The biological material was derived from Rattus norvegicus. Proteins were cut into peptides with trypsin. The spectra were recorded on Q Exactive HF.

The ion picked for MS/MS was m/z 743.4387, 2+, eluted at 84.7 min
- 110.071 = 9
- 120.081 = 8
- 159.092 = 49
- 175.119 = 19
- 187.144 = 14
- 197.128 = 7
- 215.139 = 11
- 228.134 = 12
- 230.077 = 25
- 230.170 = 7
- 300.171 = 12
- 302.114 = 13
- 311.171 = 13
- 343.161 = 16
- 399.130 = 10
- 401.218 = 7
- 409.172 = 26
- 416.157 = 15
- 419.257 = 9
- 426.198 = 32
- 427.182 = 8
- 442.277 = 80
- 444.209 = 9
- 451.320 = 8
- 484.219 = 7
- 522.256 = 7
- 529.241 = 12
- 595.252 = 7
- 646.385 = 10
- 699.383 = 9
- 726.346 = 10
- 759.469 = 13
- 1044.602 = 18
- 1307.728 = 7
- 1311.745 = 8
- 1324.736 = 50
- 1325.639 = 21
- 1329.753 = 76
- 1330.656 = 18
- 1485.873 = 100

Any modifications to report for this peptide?
Yes, a TMTpro tag on the N-terminus.

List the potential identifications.
[+304.2071]-NINLLGDGPLR 99%

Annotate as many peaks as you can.
y1 (175.119), y4 (442.277), b1 (419.257), b3 (646.385), b4 (759.469), b7 (1044.602), prec (1485.873)